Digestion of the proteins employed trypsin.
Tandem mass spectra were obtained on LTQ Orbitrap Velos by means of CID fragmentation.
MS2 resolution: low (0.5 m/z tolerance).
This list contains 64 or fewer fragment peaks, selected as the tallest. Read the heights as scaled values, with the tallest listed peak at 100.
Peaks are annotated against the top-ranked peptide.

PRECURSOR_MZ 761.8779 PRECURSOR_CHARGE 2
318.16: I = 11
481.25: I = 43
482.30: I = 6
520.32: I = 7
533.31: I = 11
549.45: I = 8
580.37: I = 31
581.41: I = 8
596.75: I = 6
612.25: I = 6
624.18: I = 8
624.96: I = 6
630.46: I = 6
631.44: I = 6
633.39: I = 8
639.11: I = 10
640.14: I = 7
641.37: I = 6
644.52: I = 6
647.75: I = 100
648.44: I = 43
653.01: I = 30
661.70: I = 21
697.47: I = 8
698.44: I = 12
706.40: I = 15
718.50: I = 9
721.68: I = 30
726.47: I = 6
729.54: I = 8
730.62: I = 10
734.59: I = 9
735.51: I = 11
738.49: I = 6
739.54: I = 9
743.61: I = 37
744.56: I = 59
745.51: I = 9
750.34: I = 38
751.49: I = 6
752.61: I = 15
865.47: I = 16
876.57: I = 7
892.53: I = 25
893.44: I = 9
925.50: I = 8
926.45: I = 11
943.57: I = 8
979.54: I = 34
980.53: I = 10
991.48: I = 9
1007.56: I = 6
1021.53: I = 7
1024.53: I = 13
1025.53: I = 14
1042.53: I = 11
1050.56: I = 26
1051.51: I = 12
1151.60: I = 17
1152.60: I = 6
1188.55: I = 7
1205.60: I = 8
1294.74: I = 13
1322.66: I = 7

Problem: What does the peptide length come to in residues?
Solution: 15 residues in total.

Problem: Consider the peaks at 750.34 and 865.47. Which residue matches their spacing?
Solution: The spacing comes out at 115.13. That corresponds to aspartate (D), residue mass 115.03.

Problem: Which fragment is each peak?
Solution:
* 318.16 = y3
* 481.25 = y4
* 580.37 = y5
* 750.34 = y7
* 865.47 = y8
* 979.54 = y9
* 1050.56 = y10
* 1151.60 = y11
* 633.39 = y12²⁺
* 1322.66 = y13
* 718.50 = y14²⁺
* 943.57 = b10
* 1042.53 = b11
* 1205.60 = b12
* 653.01 = y13-H2O²⁺
* 925.50 = b10-H2O
* 926.45 = b10-NH3
* 1024.53 = b11-H2O
* 1025.53 = b11-NH3
* 1188.55 = b12-NH3
* 482.30 = y4 13C
* 581.41 = y5 13C
* 751.49 = y7 13C
* 980.53 = y9 13C
* 1051.51 = y10 13C
* 1152.60 = y11 13C

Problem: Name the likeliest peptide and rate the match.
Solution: SLGNTANDGIVYGNK, probability 0.99

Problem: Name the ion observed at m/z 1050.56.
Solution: m/z 1050.56, ion y10, the last 10 residues (ANDGIVYGNK), charge 1+.

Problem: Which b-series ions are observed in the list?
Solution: b10, b11 and b12.